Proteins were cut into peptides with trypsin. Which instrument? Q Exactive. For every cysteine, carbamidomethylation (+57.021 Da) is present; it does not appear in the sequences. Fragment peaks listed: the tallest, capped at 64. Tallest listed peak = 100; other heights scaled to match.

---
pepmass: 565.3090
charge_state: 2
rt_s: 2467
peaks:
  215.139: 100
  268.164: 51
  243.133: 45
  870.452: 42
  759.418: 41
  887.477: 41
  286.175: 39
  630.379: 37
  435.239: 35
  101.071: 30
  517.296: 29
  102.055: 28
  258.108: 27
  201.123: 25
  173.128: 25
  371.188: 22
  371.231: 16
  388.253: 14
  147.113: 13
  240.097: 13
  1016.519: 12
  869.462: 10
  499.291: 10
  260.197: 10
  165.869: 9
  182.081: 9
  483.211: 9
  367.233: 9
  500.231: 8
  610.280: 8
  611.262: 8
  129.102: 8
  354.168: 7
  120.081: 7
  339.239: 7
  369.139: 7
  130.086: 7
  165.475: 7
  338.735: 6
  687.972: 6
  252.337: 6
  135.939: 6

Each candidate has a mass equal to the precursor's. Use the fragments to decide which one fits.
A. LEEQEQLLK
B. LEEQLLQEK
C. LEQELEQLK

Select C (LEQELEQLK).

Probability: 0.99
Interpreted peaks: 101.071 [imm. Q], 102.055 [imm. E], 129.102 [y1-H2O], 130.086 [y1-NH3], 147.113 [y1], 215.139 [a2], 240.097 [internal EQ-H2O], 243.133 [b2], 258.108 [internal EQ], 260.197 [y2], 354.168 [b3-NH3], 371.188 [b3], 371.231 [y3-NH3], 388.253 [y3], 435.239 [y7-H2O^2+], 483.211 [b4-NH3], 499.291 [y4-H2O], 500.231 [b4], 517.296 [y4], 630.379 [y5], 759.418 [y6], 869.462 [y7-H2O], 870.452 [y7-NH3], 887.477 [y7], 1016.519 [y8]